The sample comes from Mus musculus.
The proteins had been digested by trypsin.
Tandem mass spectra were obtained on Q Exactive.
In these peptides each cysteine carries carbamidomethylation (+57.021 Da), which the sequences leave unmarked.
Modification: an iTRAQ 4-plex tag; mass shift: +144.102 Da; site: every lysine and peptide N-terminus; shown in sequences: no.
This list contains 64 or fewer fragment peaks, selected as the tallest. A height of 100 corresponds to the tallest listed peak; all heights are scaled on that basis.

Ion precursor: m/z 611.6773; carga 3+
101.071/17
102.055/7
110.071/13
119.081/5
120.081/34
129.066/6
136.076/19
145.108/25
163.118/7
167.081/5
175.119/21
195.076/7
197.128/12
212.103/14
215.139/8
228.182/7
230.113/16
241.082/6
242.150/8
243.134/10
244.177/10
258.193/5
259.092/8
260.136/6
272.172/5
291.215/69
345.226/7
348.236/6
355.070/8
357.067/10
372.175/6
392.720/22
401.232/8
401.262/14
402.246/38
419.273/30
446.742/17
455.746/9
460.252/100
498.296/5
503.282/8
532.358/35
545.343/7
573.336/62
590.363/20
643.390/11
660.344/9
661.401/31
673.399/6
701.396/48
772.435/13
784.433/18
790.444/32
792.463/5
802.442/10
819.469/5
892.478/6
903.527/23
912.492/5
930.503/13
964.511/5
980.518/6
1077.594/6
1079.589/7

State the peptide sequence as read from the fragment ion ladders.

Precursor: m/z 611.6773; charge: 3+; neutral mass: 1832.010 Da.

y-ion ladder, read starting at the C-terminus, from H2O plus a proton (19.018):
y1 291.215: +272.197 = K(+144.10)
y2 419.273: +128.058 = Q
y3 532.358: +113.085 = L/I
y4 661.401: +129.043 = E
y5 790.444: +129.043 = E
y6 903.527: +113.083 = L/I
Difference between MH+ and the last y ion: 929.49 = an unresolved gap

Beginning at a proton (1.007), read the b ions from the N-terminus:
b1 244.177: +243.170 = V with the terminal +144.10
b2 345.226: +101.049 = T
b3 460.252: +115.026 = D
b4 573.336: +113.084 = L/I
b5 701.396: +128.060 = Q
b6 802.442: +101.046 = T
b7 930.503: +128.061 = Q

The spectrum matches VTDLQTQLEELQK, whose calculated mass is 1832.013 Da. Telling L from I takes more than these masses.

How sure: 0.99
Interpreted peaks: {"Imm-Q": 101.071, "Imm-E": 102.055, "cleaved tag": 145.108, "int(QT-H2O)": 212.103, "int(LE-CO)": 215.139, "int(QT)": 230.113, "int(EE-H2O)": 241.082, "int(LQ)": 242.150, "int(LE)": 243.134, "b1": 244.177, "int(EE)": 259.092, "y1": 291.215, "b2": 345.226, "int(LEE)": 372.175, "y2-H2O": 401.262, "y2-NH3": 402.246, "y2": 419.273, "b3": 460.252, "y3": 532.358, "a4": 545.343, "b4": 573.336, "y4-H2O": 643.390, "y4": 661.401, "a5": 673.399, "b5": 701.396, "y5-H2O": 772.435, "b6-H2O": 784.433, "y5": 790.444, "b6": 802.442, "y6": 903.527, "b7-H2O": 912.492, "b7": 930.503}